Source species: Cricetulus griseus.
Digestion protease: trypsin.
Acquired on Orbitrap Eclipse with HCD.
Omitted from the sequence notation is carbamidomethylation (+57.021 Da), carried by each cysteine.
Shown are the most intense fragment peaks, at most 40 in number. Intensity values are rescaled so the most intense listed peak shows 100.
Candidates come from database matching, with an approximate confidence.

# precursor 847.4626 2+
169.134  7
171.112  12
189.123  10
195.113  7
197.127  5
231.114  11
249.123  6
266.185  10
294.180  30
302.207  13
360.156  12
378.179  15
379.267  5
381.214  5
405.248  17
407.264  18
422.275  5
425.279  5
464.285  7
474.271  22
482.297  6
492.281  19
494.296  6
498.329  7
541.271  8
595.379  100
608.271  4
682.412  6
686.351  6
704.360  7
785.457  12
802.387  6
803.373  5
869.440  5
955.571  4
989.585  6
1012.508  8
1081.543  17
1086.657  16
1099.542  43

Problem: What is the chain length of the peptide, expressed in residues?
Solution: It contains 16 residues.

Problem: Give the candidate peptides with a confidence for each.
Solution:
1. FTFPDPPPLSPPVLGL (0.99)

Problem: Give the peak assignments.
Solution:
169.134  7 internal PV-CO
171.112  12 y2-H2O
189.123  10 y2
195.113  7 internal PP
197.127  5 internal PV
231.114  11 b2-H2O
249.123  6 b2
266.185  10 unassigned
294.180  30 internal PPV
302.207  13 y3
360.156  12 internal FPD
378.179  15 b3-H2O
379.267  5 unassigned
381.214  5 internal SPPV
405.248  17 internal PPPL
407.264  18 internal PPVL
422.275  5 unassigned
425.279  5 unassigned
464.285  7 internal PPVLG
474.271  22 unassigned
482.297  6 unassigned
492.281  19 internal PPPLS
494.296  6 unassigned
498.329  7 y5
541.271  8 unassigned
595.379  100 y6
608.271  4 b5
682.412  6 y7
686.351  6 unassigned
704.360  7 unassigned
785.457  12 unassigned
802.387  6 unassigned
803.373  5 unassigned
869.440  5 unassigned
955.571  4 unassigned
989.585  6 unassigned
1012.508  8 b9
1081.543  17 b10-H2O
1086.657  16 y11
1099.542  43 b10

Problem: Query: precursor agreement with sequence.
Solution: m/z (calc) = 847.4636; error = -1.2 ppm.

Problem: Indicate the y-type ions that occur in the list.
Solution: y2, y3, y5, y6, y7 and y11.

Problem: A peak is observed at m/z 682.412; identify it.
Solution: The peak at m/z 682.412 comes from y7, that is, the last 7 residues (SPPVLGL), charge 1+.